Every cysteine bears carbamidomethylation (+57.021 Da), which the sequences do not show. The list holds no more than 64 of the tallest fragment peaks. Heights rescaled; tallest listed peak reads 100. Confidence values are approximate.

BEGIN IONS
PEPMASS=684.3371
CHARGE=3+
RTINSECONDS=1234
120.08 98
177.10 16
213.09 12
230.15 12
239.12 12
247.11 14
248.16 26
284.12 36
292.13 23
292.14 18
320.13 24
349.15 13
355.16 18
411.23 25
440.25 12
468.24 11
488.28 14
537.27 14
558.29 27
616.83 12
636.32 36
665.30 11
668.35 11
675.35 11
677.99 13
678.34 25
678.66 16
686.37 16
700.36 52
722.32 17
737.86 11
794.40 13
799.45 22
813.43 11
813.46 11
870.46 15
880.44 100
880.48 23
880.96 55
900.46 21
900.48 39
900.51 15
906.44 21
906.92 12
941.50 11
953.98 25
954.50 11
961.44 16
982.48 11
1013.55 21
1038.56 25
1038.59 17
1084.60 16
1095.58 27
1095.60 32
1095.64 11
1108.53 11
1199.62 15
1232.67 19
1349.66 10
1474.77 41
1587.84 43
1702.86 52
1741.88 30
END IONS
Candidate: SGFGDLNQHGPAAIQFYTK
Match probability: 99%
Mods: none
Precursor error: -0.7 ppm
Intensity explained: 54%
Bonds covered: 15 of 18
Precursor neutral mass: 2049.989 Da
Order not fixed by the main ion series: N7-Q8, I14-Q15, T18-K19
Fragment annotation: y2 +TK = 248.16, y3 +Y = 411.23, y4 +F = 558.29, y6 +IQ = 799.45, y7 +A = 870.46, y8 +A = 941.50, y9 +P = 1038.56, y10 +G = 1095.58, y11 +H = 1232.67, y11(2+) = 616.83, y13 +NQ = 1474.77, y14 +L = 1587.84, y14(2+) = 794.40, y15 +D = 1702.86, y16(2+) +G = 880.44, y17(2+) +F = 953.98, y17(3+) = 636.32, y18(2+) +G = 982.48, b3 +SGF = 292.13, b4 +G = 349.15, y2-H2O = 230.15, y5-H2O = 668.35, y16-H2O = 1741.88, precursor-H2O(3+) = 678.34, precursor-NH3(3+) = 678.66, int(FGD) = 320.13, Imm-F = 120.08
Probable co-eluting peptide: APDALSLPDAELR/2 at m/z 684.36, with b3 = 284.12, b4 = 355.16, b5 = 468.24, y4 = 488.28, y6 = 700.36, y8 = 900.48, y9 = 1013.55, y10 = 1084.60, y11 = 1199.62

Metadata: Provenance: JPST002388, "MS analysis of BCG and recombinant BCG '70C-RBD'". Conditions of this sample: organism: Mycobacterium bovis BCG; medium: Sauton medium; extract: SDS-PAGE gel band, in-gel trypsin digest. The enzyme used for digestion was trypsin. Data acquired on TripleTOF 5600.